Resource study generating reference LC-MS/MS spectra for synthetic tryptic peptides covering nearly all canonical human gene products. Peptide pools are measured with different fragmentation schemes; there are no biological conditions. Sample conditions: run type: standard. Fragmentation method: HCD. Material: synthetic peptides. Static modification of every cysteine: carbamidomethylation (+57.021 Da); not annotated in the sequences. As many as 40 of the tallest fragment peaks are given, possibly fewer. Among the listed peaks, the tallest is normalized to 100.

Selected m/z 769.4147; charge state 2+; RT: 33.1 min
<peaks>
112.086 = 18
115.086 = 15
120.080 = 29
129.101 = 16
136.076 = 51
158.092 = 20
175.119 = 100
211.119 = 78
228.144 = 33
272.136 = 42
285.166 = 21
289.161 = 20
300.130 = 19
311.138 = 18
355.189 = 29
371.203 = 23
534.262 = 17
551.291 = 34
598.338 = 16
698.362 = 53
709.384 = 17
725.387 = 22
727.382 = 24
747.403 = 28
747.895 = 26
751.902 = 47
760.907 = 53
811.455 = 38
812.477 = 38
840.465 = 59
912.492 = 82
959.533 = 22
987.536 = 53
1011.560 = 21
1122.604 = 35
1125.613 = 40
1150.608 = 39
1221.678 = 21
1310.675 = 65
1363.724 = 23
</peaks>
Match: ARGQNVTIFYVNR
Confidence in the match: secure, 99%
Mods: none
Observed mass: 1536.815 Da
Peaks accounted for: y1 (175.119), y2 (289.161), y4 (551.291), y5 (698.362), y6 (811.455), y7 (912.492), y8 (1011.560), y9 (1125.613), y11 (1310.675), b2 (228.144), b3 (285.166), b7 (727.382), b8 (840.465), b9 (987.536), b10 (1150.608), b12 (1363.724), y1-NH3 (158.092), y2-NH3 (272.136), y3-NH3 (371.203), y4-NH3 (534.262), y12-NH3^2 (725.387), b2-NH3 (211.119), b7-H2O (709.384), b7-H2O^2 (355.189), a8 (812.477), a10 (1122.604), prec-NH3^2 (760.907), int GQN (300.130), int FY (311.138), immonium R-NH3 (112.086), immonium F (120.080), immonium Y (136.076)